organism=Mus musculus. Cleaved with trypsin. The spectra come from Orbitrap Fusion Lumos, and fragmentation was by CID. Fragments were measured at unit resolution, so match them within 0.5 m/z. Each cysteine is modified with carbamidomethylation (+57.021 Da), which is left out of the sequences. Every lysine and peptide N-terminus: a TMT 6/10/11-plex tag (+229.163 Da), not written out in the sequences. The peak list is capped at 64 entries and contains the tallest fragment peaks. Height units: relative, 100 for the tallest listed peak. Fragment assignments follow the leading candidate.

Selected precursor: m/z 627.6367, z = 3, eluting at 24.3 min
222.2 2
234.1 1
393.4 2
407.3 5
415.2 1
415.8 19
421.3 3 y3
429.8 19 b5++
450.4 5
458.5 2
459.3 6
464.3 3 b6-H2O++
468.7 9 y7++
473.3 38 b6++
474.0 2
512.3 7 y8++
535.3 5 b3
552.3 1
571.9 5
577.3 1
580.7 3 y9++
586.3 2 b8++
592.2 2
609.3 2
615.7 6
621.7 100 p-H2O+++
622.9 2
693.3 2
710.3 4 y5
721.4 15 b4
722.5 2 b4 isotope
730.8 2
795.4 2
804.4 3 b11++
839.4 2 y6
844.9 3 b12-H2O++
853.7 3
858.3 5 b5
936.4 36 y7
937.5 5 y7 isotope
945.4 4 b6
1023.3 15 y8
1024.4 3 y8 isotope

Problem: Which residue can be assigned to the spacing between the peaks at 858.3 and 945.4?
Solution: Gap 87.1: serine (S), residue mass 87.0.

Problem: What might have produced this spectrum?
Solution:
  TGFWHSPECEFVR 0.99

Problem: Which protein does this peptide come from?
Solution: Argininosuccinate synthase (Ass1, P16460), residues 323 to 335.

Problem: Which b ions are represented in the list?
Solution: b3, b4, b5, b6, b8 and b11.